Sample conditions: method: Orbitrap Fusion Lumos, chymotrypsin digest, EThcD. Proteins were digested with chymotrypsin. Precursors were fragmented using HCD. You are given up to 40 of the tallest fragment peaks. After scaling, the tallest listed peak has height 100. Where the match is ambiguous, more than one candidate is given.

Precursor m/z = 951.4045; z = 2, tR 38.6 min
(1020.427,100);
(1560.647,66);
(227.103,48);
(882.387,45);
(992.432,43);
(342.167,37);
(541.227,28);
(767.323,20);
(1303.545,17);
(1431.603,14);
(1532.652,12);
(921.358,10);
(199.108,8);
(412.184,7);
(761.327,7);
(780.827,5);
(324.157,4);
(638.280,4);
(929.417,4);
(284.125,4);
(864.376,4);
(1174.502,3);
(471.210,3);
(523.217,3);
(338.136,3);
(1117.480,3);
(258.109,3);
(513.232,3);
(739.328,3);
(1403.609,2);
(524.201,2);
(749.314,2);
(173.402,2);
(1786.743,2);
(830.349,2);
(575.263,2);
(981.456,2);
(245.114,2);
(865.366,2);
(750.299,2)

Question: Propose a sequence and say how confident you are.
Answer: TMADRGEC(+57.02)VPGEQEPEP 0.99

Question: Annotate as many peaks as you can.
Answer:
mz,ion
227.103,y2-H2O
245.114,y2
258.109,internal EQ
284.125,internal PGE
324.157,y3-H2O
342.167,y3
412.184,internal PGEQ
471.210,y4
541.227,internal PGEQE
575.263,b5
638.280,internal PGEQEP
761.327,b7
767.323,y7-H2O
780.827,b14^2
864.376,y8-H2O
865.366,y8-NH3
882.387,y8
921.358,b8
981.456,y9
992.432,a9
1020.427,b9
1117.480,b10
1174.502,b11
1303.545,b12
1403.609,a13
1431.603,b13
1532.652,a14
1560.647,b14
1786.743,b16

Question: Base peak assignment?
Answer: Identity of m/z 1020.427: b9 - the first 9 residues (TMADRGECV), charge 1+.

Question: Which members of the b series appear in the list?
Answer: b5, b7, b8, b9, b10, b11, b12, b13, b14 and b16.

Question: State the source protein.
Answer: Protein AMBP (AMBP, P02760), residues 181 to 197.

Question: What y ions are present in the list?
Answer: y2, y3, y4, y8 and y9.